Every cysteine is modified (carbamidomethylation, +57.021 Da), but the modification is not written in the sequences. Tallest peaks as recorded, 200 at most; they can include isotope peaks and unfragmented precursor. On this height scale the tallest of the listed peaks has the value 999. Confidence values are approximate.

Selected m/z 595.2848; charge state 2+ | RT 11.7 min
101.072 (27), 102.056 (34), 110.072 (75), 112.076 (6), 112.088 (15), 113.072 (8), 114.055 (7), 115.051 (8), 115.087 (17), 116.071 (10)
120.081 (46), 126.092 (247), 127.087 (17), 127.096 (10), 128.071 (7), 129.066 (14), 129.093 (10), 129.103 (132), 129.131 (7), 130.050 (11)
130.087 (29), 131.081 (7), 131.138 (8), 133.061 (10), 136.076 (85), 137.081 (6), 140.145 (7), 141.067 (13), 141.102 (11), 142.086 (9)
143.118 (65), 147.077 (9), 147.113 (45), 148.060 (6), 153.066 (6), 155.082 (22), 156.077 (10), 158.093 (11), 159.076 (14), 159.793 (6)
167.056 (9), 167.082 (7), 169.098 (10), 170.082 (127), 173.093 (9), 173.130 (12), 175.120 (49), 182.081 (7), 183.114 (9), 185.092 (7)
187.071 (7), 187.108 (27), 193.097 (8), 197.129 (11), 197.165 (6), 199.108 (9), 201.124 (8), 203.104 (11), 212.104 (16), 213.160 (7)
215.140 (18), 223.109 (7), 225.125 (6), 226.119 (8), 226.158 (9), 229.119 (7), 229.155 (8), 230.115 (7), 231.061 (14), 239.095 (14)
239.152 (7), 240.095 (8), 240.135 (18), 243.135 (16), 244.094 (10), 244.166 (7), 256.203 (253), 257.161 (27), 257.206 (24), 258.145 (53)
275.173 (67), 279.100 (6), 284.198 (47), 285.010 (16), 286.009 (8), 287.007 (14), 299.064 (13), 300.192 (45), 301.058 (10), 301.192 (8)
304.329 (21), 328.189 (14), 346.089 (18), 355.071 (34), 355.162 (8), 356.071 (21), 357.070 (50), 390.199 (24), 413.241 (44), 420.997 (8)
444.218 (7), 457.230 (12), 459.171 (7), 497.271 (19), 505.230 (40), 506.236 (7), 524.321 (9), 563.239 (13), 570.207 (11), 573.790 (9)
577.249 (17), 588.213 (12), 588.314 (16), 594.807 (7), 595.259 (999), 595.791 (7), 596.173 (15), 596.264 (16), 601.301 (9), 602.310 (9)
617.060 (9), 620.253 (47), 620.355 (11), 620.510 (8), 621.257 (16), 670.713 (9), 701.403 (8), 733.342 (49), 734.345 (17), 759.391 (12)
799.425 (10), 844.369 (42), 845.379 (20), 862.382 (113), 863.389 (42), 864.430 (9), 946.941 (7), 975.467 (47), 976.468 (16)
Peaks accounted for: 101.07 Imm-Q, 102.06 Imm-E, 129.10 y1-H2O, 130.09 y1-NH3, 147.11 y1, 187.11 a1, 257.16 y2-H2O, 258.15 y2-NH3, 275.17 y2, 300.19 a2, 301.19 a2 isotope, 328.19 b2, 346.09 DDD internal, 390.20 y3, 457.23 b3, 459.17 IDDD internal, 505.23 y4, 506.24 y4 isotope, 620.25 y5, 621.26 y5 isotope, 733.34 y6, 734.35 y6 isotope, 844.37 y7-H2O, 845.38 y7-H2O isotope, 862.38 y7, 863.39 y7 isotope, 975.47 y8, 976.47 y8 isotope
Best candidate: K(mal)LEIDDDQK
Reliability: very strong
Next best: nothing close
Theoretical neutral mass: 1188.5510 Da
Mass error: +3.4 ppm
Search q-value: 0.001
Measured neutral mass: 1188.555 Da
Order not fixed by the main ion series: none

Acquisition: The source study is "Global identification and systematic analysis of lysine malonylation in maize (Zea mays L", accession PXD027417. The sample was prepared from Zea mays. Qualitative survey of lysine malonylation in maize young leaves. Leaf protein pooled from three plants was digested, fractionated and enriched with an anti-malonyllysine antibody, then analysed by LC-MS/MS to map malonylation sites; there is no comparison between conditions. Digestion enzyme: trypsin. Note that the data were acquired on Q Exactive Plus with HCD fragmentation.